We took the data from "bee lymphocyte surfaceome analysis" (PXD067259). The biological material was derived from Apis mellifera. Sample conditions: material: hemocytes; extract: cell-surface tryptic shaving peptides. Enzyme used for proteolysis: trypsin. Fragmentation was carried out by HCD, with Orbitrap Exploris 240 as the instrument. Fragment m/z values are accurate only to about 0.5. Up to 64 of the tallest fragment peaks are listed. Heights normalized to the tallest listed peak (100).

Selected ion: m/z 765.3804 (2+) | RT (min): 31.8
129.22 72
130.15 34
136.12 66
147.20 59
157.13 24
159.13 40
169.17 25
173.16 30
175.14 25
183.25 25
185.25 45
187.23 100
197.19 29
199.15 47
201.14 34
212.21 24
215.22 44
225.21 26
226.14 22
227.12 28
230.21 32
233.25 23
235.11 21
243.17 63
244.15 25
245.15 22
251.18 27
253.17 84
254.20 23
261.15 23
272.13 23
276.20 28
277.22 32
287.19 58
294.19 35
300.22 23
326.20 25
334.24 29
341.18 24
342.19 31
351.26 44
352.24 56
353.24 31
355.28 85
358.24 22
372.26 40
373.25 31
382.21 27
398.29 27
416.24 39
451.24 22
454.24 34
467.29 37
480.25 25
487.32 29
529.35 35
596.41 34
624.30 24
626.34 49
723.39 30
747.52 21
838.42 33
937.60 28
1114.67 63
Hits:
* TLHDELEVIEGM[+15.9949]K - confident
Mods: oxidation on M12
Calculated mass: 1528.7443 Da
Share of listed intensity explained: 32%
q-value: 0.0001
Protein match: Heat shock protein 60A (409384, A0A7M7R753)
Protein's organism: Apis mellifera
Measured neutral mass: 1528.746 Da
Order taken from the database: T1-L2
Peak identities: 129.22 (y(1)-18), 147.20 (y(1)), 187.23 (a(2)), 197.19 (b(2)-18), 215.22 (b(2)), 276.20 (y(2)-18), 294.19 (y(2)), 334.24 (b(3)-18 or y(3)-17), 351.26 (y(3)), 352.24 (b(3)), 355.28 (b(6)(2+)), 467.29 (b(4)), 480.25 (y(4)), 596.41 (b(5)), 838.42 (b(7)), 937.60 (b(8))